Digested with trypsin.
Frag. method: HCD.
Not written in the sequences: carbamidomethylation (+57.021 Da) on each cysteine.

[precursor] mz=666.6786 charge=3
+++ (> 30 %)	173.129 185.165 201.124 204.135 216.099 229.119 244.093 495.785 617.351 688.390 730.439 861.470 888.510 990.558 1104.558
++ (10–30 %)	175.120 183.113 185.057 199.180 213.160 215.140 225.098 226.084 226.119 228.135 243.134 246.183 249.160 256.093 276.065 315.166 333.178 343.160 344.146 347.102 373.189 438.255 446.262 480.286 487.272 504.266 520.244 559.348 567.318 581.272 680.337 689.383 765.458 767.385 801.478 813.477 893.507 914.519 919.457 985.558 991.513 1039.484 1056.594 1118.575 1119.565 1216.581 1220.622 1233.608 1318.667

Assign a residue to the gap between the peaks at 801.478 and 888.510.
The two peaks differ by 87.032; this matches serine (S), residue mass 87.032.

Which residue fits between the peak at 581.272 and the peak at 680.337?
The two peaks differ by 99.065; this matches valine (V), residue mass 99.068.

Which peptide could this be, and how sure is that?
#1 NEISHVSTGGGASLELLEGK (very high, 99%)

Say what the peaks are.
204.135 y2; 216.099 a2; 226.084 b2-H2O; 244.093 b2; 315.166 y3-H2O; 333.178 y3; 446.262 y4; 520.244 b11^2; 559.348 y5; 581.272 b5; 680.337 b6; 688.390 y6; 801.478 y7; 888.510 y8; 1039.484 b11; 1318.667 y14
Likely also present: VENEMLLEEVK (2+, m/z 666.84): 229.119 b2; 246.183 y2; 343.160 b3; 504.266 y4; 617.351 y5; 730.439 y6; 1104.558 y9; 1233.608 y10